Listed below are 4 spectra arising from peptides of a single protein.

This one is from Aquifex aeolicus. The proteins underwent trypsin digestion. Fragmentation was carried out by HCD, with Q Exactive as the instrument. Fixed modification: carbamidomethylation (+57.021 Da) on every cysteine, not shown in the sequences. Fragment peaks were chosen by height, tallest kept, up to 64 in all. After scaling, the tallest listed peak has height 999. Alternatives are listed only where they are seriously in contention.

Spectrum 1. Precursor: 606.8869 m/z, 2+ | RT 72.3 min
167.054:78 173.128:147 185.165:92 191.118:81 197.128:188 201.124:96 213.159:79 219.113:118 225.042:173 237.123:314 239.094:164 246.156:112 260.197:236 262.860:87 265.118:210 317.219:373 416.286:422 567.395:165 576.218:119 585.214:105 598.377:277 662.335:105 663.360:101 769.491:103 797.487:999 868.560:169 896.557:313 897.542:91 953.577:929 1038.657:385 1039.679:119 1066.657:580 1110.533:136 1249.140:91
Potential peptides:
#1 RVIVVTEVGLK, 99%
Peak labels: 173.128 [internal VT-CO], 185.165 [internal VI-CO], 201.124 [internal VT], 213.159 [internal VI], 260.197 [y2], 317.219 [y3], 416.286 [y4], 567.395 [b5], 598.377 [p-NH3^2+], 769.491 [a7], 797.487 [b7], 868.560 [a8], 896.557 [b8], 953.577 [b9], 1038.657 [y10-H2O], 1066.657 [b10]

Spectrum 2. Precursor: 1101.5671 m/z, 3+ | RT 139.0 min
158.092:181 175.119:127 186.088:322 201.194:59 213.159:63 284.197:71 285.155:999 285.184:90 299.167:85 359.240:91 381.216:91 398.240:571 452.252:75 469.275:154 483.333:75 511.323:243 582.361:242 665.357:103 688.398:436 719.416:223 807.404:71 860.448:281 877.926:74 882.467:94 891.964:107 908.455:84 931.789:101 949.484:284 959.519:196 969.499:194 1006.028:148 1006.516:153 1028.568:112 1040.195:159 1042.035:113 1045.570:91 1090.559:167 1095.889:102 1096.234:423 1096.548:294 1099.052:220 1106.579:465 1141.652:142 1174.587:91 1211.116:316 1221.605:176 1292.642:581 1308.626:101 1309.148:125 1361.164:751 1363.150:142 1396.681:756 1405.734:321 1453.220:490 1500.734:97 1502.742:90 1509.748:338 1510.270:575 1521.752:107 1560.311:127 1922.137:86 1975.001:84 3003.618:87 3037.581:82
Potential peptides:
#1 NAVILAHYYQRPEVQDIADFVGDSLELAR, 99%
Peak labels: 158.092 [a2], 175.119 [y1], 186.088 [b2], 213.159 [internal VI], 284.197 [internal AVI], 285.155 [b3], 359.240 [y3], 381.216 [b4-NH3], 398.240 [b4], 511.323 [b5], 582.361 [b6], 665.357 [b11^2+], 688.398 [y6], 719.416 [b7], 860.448 [y8], 882.467 [b8], 891.964 [b15^2+], 949.484 [b16^2+], 959.519 [y9], 1006.028 [b17^2+], 1095.889 [p-NH3^3+], 1099.052 [b19^2+], 1106.579 [y10], 1211.116 [y21^2+], 1221.605 [y11], 1292.642 [y12], 1361.164 [y23^2+], 1396.681 [y24^2+], 1405.734 [y13], 1453.220 [y25^2+], 1502.742 [y14-H2O], 1509.748 [y26^2+]

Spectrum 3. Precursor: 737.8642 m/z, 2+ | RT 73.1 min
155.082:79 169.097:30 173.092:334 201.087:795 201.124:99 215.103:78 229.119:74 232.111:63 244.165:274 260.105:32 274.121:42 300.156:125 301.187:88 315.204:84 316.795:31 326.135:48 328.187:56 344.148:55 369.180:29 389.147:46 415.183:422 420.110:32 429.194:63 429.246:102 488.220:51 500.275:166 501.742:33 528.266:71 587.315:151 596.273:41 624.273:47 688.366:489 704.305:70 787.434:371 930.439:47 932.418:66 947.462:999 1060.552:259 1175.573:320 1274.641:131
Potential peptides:
#1 AEVDICVTSANAPK, 99%
Peak labels: 169.097 [internal AP], 173.092 [a2], 201.087 [b2], 201.124 [internal VT], 215.103 [internal VD], 229.119 [internal EV], 232.111 [internal CV-CO], 244.165 [y2], 260.105 [internal CV], 274.121 [internal IC], 300.156 [b3], 315.204 [y3], 326.135 [internal EVD-H2O], 328.187 [internal VDI], 344.148 [internal EVD], 389.147 [internal DIC], 415.183 [b4], 429.246 [y4], 488.220 [internal VDIC], 500.275 [a5], 528.266 [b5], 587.315 [y6], 688.366 [y7], 787.434 [y8], 930.439 [y9-NH3], 947.462 [y9], 1060.552 [y10], 1175.573 [y11], 1274.641 [y12]

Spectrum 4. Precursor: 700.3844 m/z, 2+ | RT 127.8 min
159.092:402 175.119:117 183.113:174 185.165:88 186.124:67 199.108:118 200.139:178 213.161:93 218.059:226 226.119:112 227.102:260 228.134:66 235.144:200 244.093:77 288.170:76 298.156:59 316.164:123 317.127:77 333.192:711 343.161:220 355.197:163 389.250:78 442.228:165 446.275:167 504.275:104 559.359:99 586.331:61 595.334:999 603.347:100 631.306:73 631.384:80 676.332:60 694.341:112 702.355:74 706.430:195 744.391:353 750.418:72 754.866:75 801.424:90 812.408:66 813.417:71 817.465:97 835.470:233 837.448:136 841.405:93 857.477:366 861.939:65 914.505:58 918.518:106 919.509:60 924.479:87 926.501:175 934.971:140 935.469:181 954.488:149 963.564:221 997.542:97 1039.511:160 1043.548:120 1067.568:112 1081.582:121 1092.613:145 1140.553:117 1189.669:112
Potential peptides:
#1 [-17.0265]-QVPEKEFIIWK, 99%
Peak labels: 159.092 [immonium W], 183.113 [a2], 199.108 [internal PE-CO], 227.102 [internal PE], 316.164 [y2-NH3], 333.192 [y2], 355.197 [internal PEK], 446.275 [y3], 559.359 [y4], 586.331 [y9-H2O^2+], 595.334 [y9^2+], 631.306 [internal PEKEF], 676.332 [b6-H2O], 694.341 [b6], 706.430 [y5], 744.391 [internal PEKEFI], 813.417 [a7], 817.465 [y6-H2O], 835.470 [y6], 841.405 [b7], 926.501 [a8], 954.488 [b8], 963.564 [y7], 1067.568 [b9], 1092.613 [y8], 1189.669 [y9]

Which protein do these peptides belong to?
Quinolinate synthase (nadA, O67730).

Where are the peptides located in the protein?
NAVILAHYYQRPEVQDIADFVGDSLELAR (32-60), AEVDICVTSANAPK (135-148), QVPEKEFIIWK (173-183), RVIVVTEVGLK (243-253).

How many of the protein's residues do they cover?
65 of 322 residues (20%).